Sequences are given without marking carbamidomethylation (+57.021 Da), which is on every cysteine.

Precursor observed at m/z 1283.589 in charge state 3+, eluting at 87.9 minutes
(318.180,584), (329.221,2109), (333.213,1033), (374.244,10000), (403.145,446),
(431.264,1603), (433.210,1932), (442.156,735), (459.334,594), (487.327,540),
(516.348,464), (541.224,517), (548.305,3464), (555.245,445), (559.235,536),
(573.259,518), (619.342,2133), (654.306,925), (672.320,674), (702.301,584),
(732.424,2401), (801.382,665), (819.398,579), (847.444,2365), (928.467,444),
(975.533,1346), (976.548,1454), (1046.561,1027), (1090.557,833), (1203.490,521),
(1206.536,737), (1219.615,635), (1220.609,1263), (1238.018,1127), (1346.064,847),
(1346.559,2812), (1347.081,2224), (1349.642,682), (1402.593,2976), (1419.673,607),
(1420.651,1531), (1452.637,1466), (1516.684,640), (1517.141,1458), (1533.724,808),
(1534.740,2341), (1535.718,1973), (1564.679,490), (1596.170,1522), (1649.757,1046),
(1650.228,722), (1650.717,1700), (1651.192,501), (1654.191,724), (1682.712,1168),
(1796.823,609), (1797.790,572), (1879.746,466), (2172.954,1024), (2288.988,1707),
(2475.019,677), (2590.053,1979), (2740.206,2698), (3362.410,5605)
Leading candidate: IIFLGDGTEVLTDADDTEM[Oxidation]FDN[Deamidated]AEEDKDLASQVSK
Conf.: favoured, 80%
Measured neutral mass: 3847.745 Da
Annotation:
333.213	y3
548.305	y5
619.342	y6
732.424	y7
847.444	y8
975.533	y9
1090.557	y10
1219.615	y11
1419.673	y13
1534.740	y14
1649.757	y15
1796.823	y16
2288.988	y20
2475.019	y22
1238.018	y22++
2590.053	y23
1346.064	y24++
1402.593	y25++
1516.684	y27++
3362.410	y31
374.244	b3
487.327	b4
2740.206	y25-CH4SO
928.467	b9-H2O
459.334	a4
318.180	internal FLG
403.145	internal DGTE
431.264	internal IFLG
433.210	internal FLGD

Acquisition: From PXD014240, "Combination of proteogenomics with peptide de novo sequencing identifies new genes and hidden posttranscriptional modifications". Sample origin: Sordaria macrospora. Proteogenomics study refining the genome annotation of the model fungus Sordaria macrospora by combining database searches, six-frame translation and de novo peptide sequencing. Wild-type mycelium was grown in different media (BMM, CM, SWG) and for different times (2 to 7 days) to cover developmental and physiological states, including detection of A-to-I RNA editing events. Sample details: strain: R19027 (wild type); genotype: wild type; genome: PRJNA391581; material: mycelium; time: 7 days; medium: BMM liquid medium; method: trypsin digestion, pH 8. The sample was digested using trypsin.